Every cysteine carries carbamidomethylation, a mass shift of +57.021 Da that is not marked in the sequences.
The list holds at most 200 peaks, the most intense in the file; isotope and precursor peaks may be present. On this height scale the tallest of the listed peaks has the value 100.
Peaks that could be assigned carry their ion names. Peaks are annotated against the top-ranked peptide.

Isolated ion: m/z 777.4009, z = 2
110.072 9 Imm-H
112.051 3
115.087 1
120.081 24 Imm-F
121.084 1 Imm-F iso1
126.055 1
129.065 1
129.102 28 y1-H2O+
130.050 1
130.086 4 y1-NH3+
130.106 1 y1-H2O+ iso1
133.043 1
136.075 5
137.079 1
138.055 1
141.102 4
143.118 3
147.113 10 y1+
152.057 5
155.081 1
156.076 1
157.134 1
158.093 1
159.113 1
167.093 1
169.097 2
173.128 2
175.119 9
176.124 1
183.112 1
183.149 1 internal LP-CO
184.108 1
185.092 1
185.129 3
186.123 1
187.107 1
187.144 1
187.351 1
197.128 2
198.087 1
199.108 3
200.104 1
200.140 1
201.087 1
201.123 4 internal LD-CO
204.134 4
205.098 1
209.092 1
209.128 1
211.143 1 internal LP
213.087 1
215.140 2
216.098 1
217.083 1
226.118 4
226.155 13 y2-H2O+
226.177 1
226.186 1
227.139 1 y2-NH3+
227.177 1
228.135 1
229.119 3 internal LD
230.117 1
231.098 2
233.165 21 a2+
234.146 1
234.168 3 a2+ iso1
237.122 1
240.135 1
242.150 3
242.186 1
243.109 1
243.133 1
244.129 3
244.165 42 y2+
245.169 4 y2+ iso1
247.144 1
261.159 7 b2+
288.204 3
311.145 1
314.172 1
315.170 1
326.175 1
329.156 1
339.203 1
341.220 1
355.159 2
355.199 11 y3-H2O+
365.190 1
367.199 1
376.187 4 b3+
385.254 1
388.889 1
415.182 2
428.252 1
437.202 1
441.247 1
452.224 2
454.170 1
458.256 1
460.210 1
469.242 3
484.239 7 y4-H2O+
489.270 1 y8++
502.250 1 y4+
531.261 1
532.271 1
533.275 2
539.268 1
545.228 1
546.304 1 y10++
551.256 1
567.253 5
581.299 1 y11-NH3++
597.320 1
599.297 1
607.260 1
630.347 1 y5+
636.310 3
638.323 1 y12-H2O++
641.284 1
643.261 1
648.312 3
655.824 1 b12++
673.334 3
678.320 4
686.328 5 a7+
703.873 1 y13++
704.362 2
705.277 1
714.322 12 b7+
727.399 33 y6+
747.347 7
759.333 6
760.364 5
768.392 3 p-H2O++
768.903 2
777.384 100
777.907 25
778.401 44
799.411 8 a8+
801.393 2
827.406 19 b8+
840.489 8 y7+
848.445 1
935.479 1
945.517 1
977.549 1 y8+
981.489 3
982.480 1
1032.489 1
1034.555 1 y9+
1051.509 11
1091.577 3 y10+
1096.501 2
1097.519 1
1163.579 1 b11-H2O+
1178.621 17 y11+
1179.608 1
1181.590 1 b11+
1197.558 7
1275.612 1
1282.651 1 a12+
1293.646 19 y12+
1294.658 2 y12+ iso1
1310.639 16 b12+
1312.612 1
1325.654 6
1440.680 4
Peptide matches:
1. FLDSGGHLPKEEPK, near certain, 99%
PTMs: none
Molecular formula: C70H108N18O22
Precursor mass error: -0.8 ppm
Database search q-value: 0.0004
Observed mass: 1552.787 Da
Order not shown by the fragments: none

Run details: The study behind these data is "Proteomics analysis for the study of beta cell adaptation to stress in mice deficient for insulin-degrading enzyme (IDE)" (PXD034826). Sample from Mus musculus. The sample: strain: NOD; material: pancreatic islets. The digest was prepared with trypsin. Data were collected on timsTOF. The peak lists were processed by MaxQuant, which moves fragments of known charge to their 1+ m/z.